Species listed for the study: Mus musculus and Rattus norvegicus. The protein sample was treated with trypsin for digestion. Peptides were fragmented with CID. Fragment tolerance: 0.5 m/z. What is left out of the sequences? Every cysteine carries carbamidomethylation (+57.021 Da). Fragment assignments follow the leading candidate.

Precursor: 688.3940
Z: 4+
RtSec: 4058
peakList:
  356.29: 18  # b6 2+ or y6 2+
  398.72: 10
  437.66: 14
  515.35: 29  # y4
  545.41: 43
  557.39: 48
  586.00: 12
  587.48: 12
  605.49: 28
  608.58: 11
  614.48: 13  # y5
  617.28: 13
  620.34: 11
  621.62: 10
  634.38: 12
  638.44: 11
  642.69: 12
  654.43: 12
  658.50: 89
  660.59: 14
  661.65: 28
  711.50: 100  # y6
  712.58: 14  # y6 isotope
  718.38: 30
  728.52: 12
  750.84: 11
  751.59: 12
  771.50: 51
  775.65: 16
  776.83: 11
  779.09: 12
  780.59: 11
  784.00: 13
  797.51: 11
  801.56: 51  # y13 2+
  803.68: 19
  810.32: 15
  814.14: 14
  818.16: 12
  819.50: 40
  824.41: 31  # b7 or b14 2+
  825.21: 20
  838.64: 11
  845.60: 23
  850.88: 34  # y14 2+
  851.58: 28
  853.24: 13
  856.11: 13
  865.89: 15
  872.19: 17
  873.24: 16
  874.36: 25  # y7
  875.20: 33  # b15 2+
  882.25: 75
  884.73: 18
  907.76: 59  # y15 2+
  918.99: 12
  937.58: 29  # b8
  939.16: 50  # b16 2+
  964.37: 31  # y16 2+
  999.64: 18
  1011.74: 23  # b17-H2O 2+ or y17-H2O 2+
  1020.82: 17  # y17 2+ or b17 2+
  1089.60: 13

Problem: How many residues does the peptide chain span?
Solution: Number of residues: 23.

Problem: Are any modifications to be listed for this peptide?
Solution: No, nothing to report.

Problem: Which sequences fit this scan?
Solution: HGVQECILLVTQRITKYPVLINR, very strong, 99%

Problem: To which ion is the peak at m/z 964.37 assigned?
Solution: The m/z 964.37 peak is y16 2+, meaning the last 16 residues (LLVTQRITKYPVLINR), charge 2+.

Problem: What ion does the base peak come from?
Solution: The signal at m/z 711.50 corresponds to y6, namely the last 6 residues (PVLINR), charge 1+.

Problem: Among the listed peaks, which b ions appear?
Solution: b8, b15 and b16.

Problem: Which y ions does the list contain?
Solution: y4, y5, y6, y7, y13, y14, y15 and y16.